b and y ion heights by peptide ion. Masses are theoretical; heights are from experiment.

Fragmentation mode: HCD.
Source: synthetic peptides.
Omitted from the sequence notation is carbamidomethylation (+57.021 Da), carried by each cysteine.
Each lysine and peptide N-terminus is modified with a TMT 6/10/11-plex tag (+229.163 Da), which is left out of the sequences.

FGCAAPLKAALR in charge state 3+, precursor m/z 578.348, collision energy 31
175.119 | 910 [y1]; 288.203 | 30 [y2]; 359.240 | 40 [y3]; 377.239 | 240 [b1]; 394.271 | 30 [y5(2+)]; 430.277 | 70 [y4]; 434.260 | 70 [b2]; 499.340 | 490 [y7(2+)]; 534.858 | 140 [y8(2+)]; 570.377 | 130 [y9(2+)];
594.291 | 210 [b3]; 650.392 | 110 [y10(2+)]; 652.383 | 370 [b8(2+)]; 665.328 | 460 [b4]; 678.903 | 650 [y11(2+)]; 687.902 | 280 [b9(2+)]; 723.421 | 820 [b10(2+)]; 736.365 | 540 [b5]; 779.963 | 1000 [b11(2+)]; 900.619 | 30 [y6];
946.502 | 30 [b7]; 997.672 | 300 [y7]; 1068.709 | 50 [y8]; 1139.746 | 30 [y9]

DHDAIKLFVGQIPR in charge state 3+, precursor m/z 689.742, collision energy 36
175.119 | 628 [y1]; 272.172 | 314 [y2]; 334.664 | 100 [b4(2+)]; 345.197 | 714 [b1]; 482.256 | 114 [b2]; 569.835 | 514 [b6(2+)]; 570.336 | 714 [y5]; 597.283 | 900 [b3]; 626.377 | 414 [b7(2+)]; 643.911 | 157 [y9(2+)];
669.404 | 614 [y6]; 699.911 | 428 [b8(2+)]; 735.972 | 1000 [y11(2+)]; 749.445 | 200 [b9(2+)]; 777.956 | 229 [b10(2+)]; 781.404 | 129 [b5]; 793.485 | 171 [y12(2+)]; 816.473 | 329 [y7]; 841.985 | 600 [b11(2+)]; 862.014 | 614 [y13(2+)];
898.527 | 214 [b12(2+)]; 929.557 | 357 [y8]; 947.054 | 414 [b13(2+)]

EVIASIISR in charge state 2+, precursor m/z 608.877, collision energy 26
175.119 | 1000 [y1]; 262.151 | 120 [y2]; 359.213 | 1000 [b1]; 375.235 | 100 [y3]; 458.281 | 670 [b2]; 488.319 | 70 [y4]; 571.365 | 460 [b3]; 642.402 | 340 [b4]; 646.388 | 480 [y6]; 729.434 | 510 [b5];
759.472 | 750 [y7]; 842.518 | 940 [b6]; 858.541 | 890 [y8]; 955.603 | 670 [b7]; 1042.635 | 470 [b8]